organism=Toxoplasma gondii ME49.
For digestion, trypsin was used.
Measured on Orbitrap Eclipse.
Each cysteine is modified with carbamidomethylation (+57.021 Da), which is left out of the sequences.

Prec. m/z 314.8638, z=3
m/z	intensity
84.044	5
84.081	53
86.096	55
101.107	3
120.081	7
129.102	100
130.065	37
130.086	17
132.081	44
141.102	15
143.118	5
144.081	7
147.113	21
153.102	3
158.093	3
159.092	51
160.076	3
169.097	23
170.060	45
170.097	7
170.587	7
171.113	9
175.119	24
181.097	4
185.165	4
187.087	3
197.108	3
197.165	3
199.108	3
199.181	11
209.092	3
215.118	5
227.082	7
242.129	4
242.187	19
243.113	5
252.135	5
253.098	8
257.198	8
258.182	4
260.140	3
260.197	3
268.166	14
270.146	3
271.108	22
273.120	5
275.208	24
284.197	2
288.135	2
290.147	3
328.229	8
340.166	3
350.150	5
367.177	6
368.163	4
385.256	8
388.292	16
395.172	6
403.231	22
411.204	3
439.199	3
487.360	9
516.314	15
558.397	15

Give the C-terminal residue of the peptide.
Lysine, symbol K.

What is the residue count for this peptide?
Residues: 8.

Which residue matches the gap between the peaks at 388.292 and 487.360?
Difference 99.068, in line with valine (V) (residue mass 99.068).

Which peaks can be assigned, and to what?
147.113 -> y1 +K, 275.208 -> y2 +K, 388.292 -> y3 +L, 487.360 -> y4 +V, 558.397 -> y5 +A, 328.229 -> y6++ +P, 288.135 -> b2 +WT, 129.102 -> y1-H2O, 130.086 -> y1-NH3, 257.198 -> y2-H2O, 258.182 -> y2-NH3, 367.177 -> b3-H2O, 260.140 -> a2, 252.135 -> TPA-H2O internal, 268.166 -> PAV internal, 270.146 -> TPA internal, 284.197 -> AVL internal, 84.081 -> K-NH3 immonium, 86.096 -> L/I immonium, 101.107 -> K immonium, 159.092 -> W immonium

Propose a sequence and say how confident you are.
WTPAVLKK
Probability correct: 99%

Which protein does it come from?
Rhoptry neck protein 2 (RON2, B6KV60), residues 813 to 820.